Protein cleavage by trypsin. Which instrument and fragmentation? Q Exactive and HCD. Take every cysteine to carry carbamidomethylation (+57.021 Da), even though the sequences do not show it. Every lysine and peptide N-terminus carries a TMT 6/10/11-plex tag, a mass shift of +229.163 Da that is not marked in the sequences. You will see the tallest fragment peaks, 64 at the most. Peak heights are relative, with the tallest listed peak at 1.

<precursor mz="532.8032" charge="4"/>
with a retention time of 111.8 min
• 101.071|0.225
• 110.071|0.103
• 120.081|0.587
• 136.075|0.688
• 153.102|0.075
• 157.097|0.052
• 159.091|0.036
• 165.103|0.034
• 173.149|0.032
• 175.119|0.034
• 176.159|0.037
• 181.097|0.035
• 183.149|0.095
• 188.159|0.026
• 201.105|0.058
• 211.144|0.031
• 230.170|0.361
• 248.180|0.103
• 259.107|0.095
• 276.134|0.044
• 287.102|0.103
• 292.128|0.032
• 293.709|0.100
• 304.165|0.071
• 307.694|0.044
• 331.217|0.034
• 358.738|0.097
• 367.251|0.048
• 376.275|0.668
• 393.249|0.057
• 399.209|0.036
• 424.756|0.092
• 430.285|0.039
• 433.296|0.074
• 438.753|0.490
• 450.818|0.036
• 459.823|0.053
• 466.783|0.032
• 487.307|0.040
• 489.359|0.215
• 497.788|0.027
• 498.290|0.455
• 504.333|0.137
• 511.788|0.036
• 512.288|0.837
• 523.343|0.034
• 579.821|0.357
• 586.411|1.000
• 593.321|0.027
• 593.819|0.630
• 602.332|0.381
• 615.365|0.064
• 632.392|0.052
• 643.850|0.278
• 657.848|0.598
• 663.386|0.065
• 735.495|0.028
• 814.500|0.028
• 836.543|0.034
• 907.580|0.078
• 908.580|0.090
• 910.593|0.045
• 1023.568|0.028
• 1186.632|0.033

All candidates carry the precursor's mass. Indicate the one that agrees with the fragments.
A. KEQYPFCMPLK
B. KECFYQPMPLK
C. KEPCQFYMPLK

B fits best. How many b and y ions does each candidate match? 5 for A, 12 for B and 5 for C.

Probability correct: 99%
Ion assignments: 101.071 immonium Q, 120.081 immonium F, 136.075 immonium Y, 183.149 internal-PL-CO, 211.144 internal-PL, 230.170 intact tag, 292.128 internal-YQ, 293.709 y3 2+, 358.738 b2 2+, 376.275 y1, 438.753 b3 2+, 489.359 y2, 512.288 b4 2+, 586.411 y3, 593.819 b5 2+, 657.848 b6 2+, 814.500 y5, 1023.568 b4, 1186.632 b5